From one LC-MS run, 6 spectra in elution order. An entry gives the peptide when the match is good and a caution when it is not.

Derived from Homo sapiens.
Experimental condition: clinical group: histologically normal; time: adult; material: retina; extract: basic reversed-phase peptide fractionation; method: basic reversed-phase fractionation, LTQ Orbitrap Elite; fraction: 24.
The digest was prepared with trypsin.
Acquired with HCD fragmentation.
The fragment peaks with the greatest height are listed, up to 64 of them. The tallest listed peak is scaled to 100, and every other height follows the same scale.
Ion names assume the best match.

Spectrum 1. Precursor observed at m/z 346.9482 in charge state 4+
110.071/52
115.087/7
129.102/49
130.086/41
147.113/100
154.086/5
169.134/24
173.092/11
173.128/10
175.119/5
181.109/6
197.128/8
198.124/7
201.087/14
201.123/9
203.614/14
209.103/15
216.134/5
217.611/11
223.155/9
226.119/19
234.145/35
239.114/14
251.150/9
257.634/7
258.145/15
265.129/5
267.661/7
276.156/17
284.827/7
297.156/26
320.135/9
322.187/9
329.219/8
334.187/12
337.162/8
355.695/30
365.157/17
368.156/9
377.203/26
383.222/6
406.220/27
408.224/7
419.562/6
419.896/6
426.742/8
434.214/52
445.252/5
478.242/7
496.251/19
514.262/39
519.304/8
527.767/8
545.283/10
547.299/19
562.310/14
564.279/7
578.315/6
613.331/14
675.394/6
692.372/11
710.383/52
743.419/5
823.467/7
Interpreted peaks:
y1 +K: 147.113
y2 +E: 276.156
y3 +T: 377.203
y4 +H: 514.262
y4++: 257.634
y5 +V: 613.331
y6 +P: 710.383
y6++: 355.695
y7 +L: 823.467
y11+++: 419.562
b5: 562.310
b6 +L: 675.394
y1-H2O: 129.102
y1-NH3: 130.086
y2-H2O: 258.145
y4-H2O: 496.251
y6-H2O: 692.372
b4-NH3: 408.224
b5-NH3: 545.283
int(PV-CO): 169.134
int(AH-CO): 181.109
int(PV): 197.128
int(PQ-CO): 198.124
int(AH): 209.103
int(HL-CO): 223.155
int(PQ): 226.119
int(HT): 239.114
int(HL): 251.150
int(PQA): 297.156
int(AHL): 322.187
int(PVH): 334.187
int(QAH): 337.162
int(HTE): 368.156
int(PQAH): 434.214
int(PQAHL): 547.299
int(PVHTE): 564.279
imm H: 110.071
y11+++ isotope: 419.896
Match: KPQAHLPVHTEK, high
Modified residues: none
Order not fixed by the main ion series: P2-H5

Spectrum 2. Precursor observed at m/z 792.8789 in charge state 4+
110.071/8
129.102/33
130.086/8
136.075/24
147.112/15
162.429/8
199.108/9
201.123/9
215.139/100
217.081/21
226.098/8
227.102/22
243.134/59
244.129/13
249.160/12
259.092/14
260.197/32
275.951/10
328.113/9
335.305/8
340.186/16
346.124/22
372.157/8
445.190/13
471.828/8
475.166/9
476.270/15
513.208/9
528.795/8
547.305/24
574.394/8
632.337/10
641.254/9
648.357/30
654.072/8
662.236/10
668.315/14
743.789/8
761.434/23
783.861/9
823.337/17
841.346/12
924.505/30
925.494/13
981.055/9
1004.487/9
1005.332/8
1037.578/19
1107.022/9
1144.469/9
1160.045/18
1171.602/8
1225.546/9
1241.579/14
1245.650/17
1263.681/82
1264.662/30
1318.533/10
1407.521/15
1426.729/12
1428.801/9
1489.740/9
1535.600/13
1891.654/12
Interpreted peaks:
y1 +K: 147.112
y2 +L: 260.197
y4 +TD: 476.270
y5 +A: 547.305
y6 +T: 648.357
y7 +L: 761.434
y8 +Y: 924.505
y9 +I: 1037.578
y11 +PE: 1263.681
y11++: 632.337
y20++: 1160.045
y21++ +Y: 1241.579
b2 +IE: 243.134
y1-H2O: 129.102
y1-NH3: 130.086
y11-H2O: 1245.650
a2: 215.139
int(PE-CO): 199.108
int(ES): 217.081
int(PE): 227.102
int(DK): 244.129
int(EE): 259.092
int(ESE-H2O): 328.113
int(PEI): 340.186
int(ESE): 346.124
int(SEEV): 445.190
int(ESEE): 475.166
imm H: 110.071
imm Y: 136.075
Match: IESEEVYHGTMEEDKQPEIYLTATDLK, fairly high
Modified residues: none
Order not fixed by the main ion series: I1-E2, S3-V6, H8-Q16, P17-E18, T24-D25

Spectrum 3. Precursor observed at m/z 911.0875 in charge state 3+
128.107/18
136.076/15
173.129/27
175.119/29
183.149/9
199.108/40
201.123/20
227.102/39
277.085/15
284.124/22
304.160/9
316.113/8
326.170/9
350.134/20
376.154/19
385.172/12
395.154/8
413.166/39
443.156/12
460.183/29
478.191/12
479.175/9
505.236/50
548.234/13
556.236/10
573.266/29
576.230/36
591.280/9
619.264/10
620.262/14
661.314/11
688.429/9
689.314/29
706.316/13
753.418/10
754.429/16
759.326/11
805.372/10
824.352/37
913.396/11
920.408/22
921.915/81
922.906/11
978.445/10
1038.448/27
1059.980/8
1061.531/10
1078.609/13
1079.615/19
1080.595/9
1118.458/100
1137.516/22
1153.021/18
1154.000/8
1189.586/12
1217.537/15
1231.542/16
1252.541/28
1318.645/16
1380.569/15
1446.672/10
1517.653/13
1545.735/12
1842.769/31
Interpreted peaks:
y1 +R: 175.119
y5: 505.236
y6 +D: 620.262
y8 +GF: 824.352
y10 +DV: 1038.448
y11 +V: 1137.516
y12 +D: 1252.541
y14 +HQ: 1517.653
y17++ +PLD: 921.915
y19++ +YI: 1059.980
y21++ +GE: 1153.021
y22++ +E: 1217.537
b2 +VT: 201.123
y17-NH3++: 913.396
a2: 173.129
int(PEG): 284.124
int(EGE): 316.113
int(PLD): 326.170
int(GEY): 350.134
int(TPEG): 385.172
int(PEGE): 413.166
int(EGEY): 479.175
int(PEGEY): 576.230
int(PEGEYI): 689.314
int(PLDHQD): 706.316
imm Y: 136.076
Match: VTPEGEYIPLDHQDVDVGFDGGTDR, high
Modified residues: none
Order not fixed by the main ion series: V1-T2, G5-E6, Y7-I8, P9-D11, H12-Q13, D16-V17, G18-F19, G21-D24

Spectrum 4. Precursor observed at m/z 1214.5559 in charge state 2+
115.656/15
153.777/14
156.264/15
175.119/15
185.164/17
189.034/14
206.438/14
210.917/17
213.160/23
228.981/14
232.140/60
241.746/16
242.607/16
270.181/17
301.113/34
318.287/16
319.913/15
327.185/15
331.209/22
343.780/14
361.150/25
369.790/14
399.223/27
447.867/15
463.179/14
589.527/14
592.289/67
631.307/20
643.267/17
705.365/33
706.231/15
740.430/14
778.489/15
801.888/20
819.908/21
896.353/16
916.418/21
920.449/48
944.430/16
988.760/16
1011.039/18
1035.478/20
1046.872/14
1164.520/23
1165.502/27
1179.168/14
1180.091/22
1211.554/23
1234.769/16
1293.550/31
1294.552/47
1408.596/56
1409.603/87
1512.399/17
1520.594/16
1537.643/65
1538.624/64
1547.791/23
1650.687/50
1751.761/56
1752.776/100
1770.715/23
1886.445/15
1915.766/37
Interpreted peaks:
y1 +R: 175.119
y2 +G: 232.140
y3 +V: 331.209
y5 +C(cam)T: 592.289
y6 +I: 705.365
y8 +SQ: 920.449
y9 +D: 1035.478
y10 +E: 1164.520
y12 +DE: 1408.596
y13 +E: 1537.643
y15 +TL: 1751.761
b2 +VL: 213.160
b3 +G: 270.181
b4 +E: 399.223
y13-NH3: 1520.594
a2: 185.164
int(GEN): 301.113
y12 isotope: 1409.603
y15 isotope: 1752.776
Match: VLGENYTLEDEEDSQIC(cam)TVGR selected as M+1, fairly high
Modified residues: carbamidomethylation on C17
Order not fixed by the main ion series: V1-L2, N5-Y6, T7-L8, D10-E11, S14-Q15, C17-T18

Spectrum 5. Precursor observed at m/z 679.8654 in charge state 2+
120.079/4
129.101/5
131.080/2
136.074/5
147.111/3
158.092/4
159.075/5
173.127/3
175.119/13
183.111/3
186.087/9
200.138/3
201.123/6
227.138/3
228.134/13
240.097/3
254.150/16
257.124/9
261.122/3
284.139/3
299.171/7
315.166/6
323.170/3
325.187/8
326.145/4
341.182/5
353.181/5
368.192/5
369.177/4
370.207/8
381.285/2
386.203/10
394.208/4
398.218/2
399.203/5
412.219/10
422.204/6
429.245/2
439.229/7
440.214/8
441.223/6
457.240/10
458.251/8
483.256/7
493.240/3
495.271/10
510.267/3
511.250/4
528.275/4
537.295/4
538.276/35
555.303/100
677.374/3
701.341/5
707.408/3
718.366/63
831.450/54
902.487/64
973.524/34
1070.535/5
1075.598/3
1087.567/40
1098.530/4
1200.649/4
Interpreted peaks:
y1 +R: 175.119
y3 +PW: 458.251
y4 +P: 555.303
y5 +Y: 718.366
y6 +L: 831.450
y7 +A: 902.487
y8 +A: 973.524
y9 +N: 1087.567
y10 +L: 1200.649
b2 +AS: 159.075
b4 +LN: 386.203
b5 +A: 457.240
b6 +A: 528.275
y1-NH3: 158.092
y3-NH3: 441.223
y4-H2O: 537.295
y4-NH3: 538.276
y5-NH3: 701.341
y9-NH3: 1070.535
b3-H2O: 254.150
b4-H2O: 368.192
b4-NH3: 369.177
b5-H2O: 439.229
b5-NH3: 440.214
b6-H2O: 510.267
b6-NH3: 511.250
a2: 131.080
a5: 429.245
int(SL-CO): 173.127
int(SL-H2O): 183.111
int(NA): 186.087
int(LN-CO): 200.138
int(SL): 201.123
int(LN): 228.134
int(NAA): 257.124
int(YP): 261.122
int(PW): 284.139
int(LNA): 299.171
int(SLN): 315.166
int(LNAA): 370.207
imm Y: 136.074
Match: ASLNAALYPPWR, high
Modified residues: none
Order not fixed by the main ion series: A1-S2, P10-W11

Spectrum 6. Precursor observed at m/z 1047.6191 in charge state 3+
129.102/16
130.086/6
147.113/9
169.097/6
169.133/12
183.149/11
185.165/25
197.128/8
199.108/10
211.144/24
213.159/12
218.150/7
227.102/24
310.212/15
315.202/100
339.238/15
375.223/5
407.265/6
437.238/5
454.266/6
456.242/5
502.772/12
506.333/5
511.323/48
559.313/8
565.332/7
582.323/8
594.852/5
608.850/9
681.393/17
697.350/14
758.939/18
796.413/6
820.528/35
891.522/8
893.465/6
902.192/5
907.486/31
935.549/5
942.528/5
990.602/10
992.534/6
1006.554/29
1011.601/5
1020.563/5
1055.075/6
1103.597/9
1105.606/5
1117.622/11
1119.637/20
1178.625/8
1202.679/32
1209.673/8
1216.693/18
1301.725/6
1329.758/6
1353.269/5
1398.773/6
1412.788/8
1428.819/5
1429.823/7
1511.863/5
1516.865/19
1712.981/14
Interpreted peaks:
y1 +K: 147.113
y2 +A: 218.150
y3 +P: 315.202
y5 +PV: 511.323
y8 +PLV: 820.528
y9 +D: 935.549
y11 +DQ: 1178.625
y14 +PLK: 1516.865
y14++: 758.939
y16 +PV: 1712.981
y19++ +PIV: 1011.601
b2 +IV: 213.159
b3 +P: 310.212
b8: 891.522
b9 +Q(deam): 1020.563
b10 +V: 1119.637
b11 +P: 1216.693
b11++: 608.850
b12 +I: 1329.758
b22++: 1209.673
y1-H2O: 129.102
y1-NH3: 130.086
a2: 185.165
int(PA): 169.097
int(VP-CO): 169.133
int(PL-CO): 183.149
int(VP): 197.128
int(PE-CO): 199.108
int(PL): 211.144
int(PE): 227.102
int(PLK): 339.238
int(PIVP): 407.265
int(PEPL): 437.238
int(PLKD): 454.266
int(PIVPV): 506.333
int(PEPLK): 565.332
int(PLKNQ(deam)): 582.323
int(PLKNQ(deam)V): 681.393
int(PLKDQD): 697.350
Match: IVPEPLKNQ(deam)VPIVPVPLKDQDPLVPVPAK, medium; or IVPEPLKN(deam)QVPIVPVPLKDQDPLVPVPAK, very low